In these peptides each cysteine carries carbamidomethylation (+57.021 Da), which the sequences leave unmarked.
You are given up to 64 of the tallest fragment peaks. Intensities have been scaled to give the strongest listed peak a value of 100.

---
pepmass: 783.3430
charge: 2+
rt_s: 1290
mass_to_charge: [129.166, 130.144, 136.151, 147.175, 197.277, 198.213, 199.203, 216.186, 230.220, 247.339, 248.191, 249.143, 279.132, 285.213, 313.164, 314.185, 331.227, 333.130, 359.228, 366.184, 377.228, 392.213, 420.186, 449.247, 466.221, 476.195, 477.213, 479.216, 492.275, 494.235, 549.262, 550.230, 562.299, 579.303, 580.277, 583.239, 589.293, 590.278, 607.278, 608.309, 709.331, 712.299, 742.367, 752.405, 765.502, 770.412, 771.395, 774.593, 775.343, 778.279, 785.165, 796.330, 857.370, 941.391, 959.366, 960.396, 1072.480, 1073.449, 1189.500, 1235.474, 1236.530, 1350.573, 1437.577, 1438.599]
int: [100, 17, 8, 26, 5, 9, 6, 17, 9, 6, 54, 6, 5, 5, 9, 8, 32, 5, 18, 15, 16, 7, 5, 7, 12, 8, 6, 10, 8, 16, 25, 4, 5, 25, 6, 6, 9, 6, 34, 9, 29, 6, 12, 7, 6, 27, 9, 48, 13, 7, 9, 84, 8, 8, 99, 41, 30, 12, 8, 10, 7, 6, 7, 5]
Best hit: KSDYLYSCGDETK (0.99)
Theoretical neutral mass: 1564.6715 Da
Observed mass: 1564.671 Da
Order not fixed by the main ion series: D3-Y4, S7-C8, G9-D10, E11-K13
Annotated peaks: 477.213 b4-NH3; 494.235 b4; 549.262 y5; 589.293 b5-H2O; 590.278 b5-NH3; 796.330 y7; 941.391 y8-H2O; 959.366 y8; 1072.480 y9; 1189.500 b10; 1350.573 y11; 1437.577 y12

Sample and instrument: Sample details: run type: standard. Frag. method: HCD. Material: synthetic peptides.